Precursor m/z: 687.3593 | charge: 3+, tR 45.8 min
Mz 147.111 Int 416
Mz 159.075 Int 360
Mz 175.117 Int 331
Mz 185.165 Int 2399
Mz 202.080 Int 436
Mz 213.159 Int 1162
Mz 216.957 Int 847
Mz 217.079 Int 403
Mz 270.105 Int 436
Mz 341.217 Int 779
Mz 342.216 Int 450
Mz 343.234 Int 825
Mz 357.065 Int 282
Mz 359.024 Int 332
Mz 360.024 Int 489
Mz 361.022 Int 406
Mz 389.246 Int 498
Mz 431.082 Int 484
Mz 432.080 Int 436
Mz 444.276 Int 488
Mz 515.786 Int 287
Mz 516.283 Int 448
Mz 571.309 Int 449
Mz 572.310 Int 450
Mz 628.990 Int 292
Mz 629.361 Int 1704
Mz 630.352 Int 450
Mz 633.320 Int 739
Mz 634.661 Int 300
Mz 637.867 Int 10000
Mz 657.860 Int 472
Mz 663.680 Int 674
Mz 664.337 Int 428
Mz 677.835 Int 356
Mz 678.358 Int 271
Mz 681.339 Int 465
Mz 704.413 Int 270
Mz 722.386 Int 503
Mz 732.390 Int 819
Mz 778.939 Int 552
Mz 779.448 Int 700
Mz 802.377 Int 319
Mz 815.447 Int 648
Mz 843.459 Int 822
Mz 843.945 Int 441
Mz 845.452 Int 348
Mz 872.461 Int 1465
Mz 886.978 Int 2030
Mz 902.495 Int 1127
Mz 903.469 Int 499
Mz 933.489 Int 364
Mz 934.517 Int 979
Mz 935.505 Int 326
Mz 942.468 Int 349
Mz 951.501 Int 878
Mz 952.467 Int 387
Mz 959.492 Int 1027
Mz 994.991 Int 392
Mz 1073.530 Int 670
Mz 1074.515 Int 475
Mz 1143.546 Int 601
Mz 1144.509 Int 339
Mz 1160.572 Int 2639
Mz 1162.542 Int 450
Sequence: ASESELERQKGLVEDTLR (confidence 99%)
Formula: C85H146N26O33 | Monoisotopic mass: 2059.0546 Da | Error: +0.7 ppm | Intensity explained: 20% | Cleavages seen: 11 of 17 | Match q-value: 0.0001 | Protein: Plectin (Plec, Q9QXS1)
Assignments:
ion	m/z
y1+	175.117
y3+	389.246
y5+	633.320
y6+	732.390
y8+	902.495
y12++	722.386
y13++	778.939
y14++	843.459
y15++	886.978
y16++	951.501
y17+++	663.680
b2+	159.075
y10-NH3++	571.309
b3-H2O+	270.105

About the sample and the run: The specimen is from Mus musculus. The study asks which proteins bind ARAF in NRAS-mutated mouse melanoma cells. Endogenous ARAF was immunoprecipitated from ARAF-only cells (BRAF and CRAF double knockout, 5 replicates) and from control cells with shRNA knockdown of ARAF (4 replicates). The immune complexes were compared by label-free quantitative LC-MS/MS. Recorded for this sample: strain: NRAS-mutated mouse melanoma cells; material: cultured melanoma cells; medium: HAM F-12 with 10% fetal bovine serum; extract: anti-ARAF immunoprecipitation, on-bead tryptic digest. Digestion enzyme: trypsin. Note that the data were acquired on Q Exactive HF-X with HCD fragmentation.